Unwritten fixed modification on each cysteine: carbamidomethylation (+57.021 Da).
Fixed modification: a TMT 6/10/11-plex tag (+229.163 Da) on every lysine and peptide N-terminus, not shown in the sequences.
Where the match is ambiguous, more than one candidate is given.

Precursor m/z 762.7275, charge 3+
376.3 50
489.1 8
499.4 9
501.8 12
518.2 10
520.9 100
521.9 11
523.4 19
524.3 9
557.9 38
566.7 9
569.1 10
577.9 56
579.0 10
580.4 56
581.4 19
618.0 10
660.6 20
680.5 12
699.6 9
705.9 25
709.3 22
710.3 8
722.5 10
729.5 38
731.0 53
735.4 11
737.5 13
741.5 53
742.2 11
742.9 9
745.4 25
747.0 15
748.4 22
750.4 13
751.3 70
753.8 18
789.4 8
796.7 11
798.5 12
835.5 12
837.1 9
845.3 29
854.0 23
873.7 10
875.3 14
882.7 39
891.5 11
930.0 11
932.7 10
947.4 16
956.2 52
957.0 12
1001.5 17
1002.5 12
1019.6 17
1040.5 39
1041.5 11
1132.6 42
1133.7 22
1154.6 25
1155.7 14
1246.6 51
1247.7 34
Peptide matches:
1) IGVSSDSGSINPM(+15.99)SEGFK	99%
Modified residues: oxidation on M13 | Formula: C92[13C]8H162N22[15N]2O34S | Calculated mass: 2285.1615 Da | Error: -0.4 ppm | Intensity explained: 54%
Interpreted peaks: 376.3 y1, 499.4 b3, 520.9 y7++, 523.4 y2, 524.3 y2 M+1, 557.9 b10-H2O++, 577.9 y8++, 580.4 y3, 581.4 y3 M+1, 709.3 y4, 710.3 y4 M+1, 789.4 b14++, 854.0 b15++, 882.7 b16++, 956.2 b17++, 1001.5 b9-H2O, 1002.5 b9-H2O M+1, 1019.6 b9, 1040.5 y7, 1041.5 y7 M+1, 1132.6 b10, 1133.7 b10 M+1, 1154.6 y8, 1155.7 y8 M+1, 1246.6 b11, 1247.7 b11 M+1

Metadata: This one is from Homo sapiens. Sample details: fraction: 5. Proteolytic enzyme: trypsin. Acquisition details: instrument Orbitrap Fusion Lumos, fragmentation CID. Fragment tolerance: 0.5 m/z.